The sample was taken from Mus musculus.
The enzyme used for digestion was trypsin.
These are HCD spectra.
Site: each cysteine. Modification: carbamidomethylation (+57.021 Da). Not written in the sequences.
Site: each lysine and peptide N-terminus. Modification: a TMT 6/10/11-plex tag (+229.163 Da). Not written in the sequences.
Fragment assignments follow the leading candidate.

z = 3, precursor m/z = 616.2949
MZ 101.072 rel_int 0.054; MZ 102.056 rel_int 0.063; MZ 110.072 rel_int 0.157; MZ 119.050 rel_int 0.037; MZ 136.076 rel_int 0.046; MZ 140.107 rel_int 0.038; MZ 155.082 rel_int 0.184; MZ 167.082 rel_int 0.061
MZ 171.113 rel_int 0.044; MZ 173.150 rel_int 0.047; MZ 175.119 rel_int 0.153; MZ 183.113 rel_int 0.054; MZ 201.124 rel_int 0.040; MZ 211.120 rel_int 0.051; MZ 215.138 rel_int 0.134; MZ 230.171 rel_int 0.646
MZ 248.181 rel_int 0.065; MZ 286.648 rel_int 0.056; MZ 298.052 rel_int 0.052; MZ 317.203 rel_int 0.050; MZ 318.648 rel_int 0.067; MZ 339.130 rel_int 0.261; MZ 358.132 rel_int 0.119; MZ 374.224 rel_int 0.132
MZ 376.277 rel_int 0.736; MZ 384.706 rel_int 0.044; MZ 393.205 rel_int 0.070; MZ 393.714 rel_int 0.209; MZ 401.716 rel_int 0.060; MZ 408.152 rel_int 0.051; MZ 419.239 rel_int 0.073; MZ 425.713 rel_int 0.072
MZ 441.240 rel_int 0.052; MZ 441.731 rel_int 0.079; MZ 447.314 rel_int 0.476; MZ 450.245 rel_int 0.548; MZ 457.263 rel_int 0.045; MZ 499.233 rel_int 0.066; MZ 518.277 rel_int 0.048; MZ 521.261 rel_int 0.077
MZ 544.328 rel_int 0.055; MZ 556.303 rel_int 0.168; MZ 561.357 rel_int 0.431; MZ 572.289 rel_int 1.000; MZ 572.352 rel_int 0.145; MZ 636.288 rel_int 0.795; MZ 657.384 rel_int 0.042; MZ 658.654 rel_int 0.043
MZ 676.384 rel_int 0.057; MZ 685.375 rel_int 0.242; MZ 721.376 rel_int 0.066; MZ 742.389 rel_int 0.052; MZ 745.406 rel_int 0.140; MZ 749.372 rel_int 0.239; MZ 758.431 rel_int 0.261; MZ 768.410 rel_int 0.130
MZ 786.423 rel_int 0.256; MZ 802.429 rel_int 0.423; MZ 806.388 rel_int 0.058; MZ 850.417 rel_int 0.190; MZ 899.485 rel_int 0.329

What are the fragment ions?
y1 +K (376.277) | y2 +A (447.314) | y3 +N (561.357) | y4 +D (676.384) | y7^2+ +PGS(+79.97) (499.233) | b1 +S (317.203) | b2 +G (374.224) | b3 +M(+15.99) (521.261) | b4 +D (636.288) | b5 +L (749.372) | b6 +T (850.417) | y3-NH3 (544.328) | y5-H3PO4 (745.406) | y6-H3PO4 (802.429) | y6-H3PO4^2+ (401.716) | y7-H3PO4 (899.485) | y7-H3PO4^2+ (450.245) | b3-CH4SO (457.263) | b4-CH4SO (572.289) | b5-CH4SO (685.375) | b6-CH4SO (786.423) | a5 (721.376) | internal-PG (155.082) | internal-LT (215.138) | whole tag (230.171)

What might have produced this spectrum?
SGM(+15.99)DLTPGS(+79.97)DNAK (confidence 0.99)

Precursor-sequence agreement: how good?
Compared with the calculated m/z (616.2935), the error amounts to +2.3 ppm.

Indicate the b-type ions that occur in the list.
b1, b2, b3, b4, b5 and b6.

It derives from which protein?
Astrotactin-1 (Astn1, Q61137), residues 282 to 294.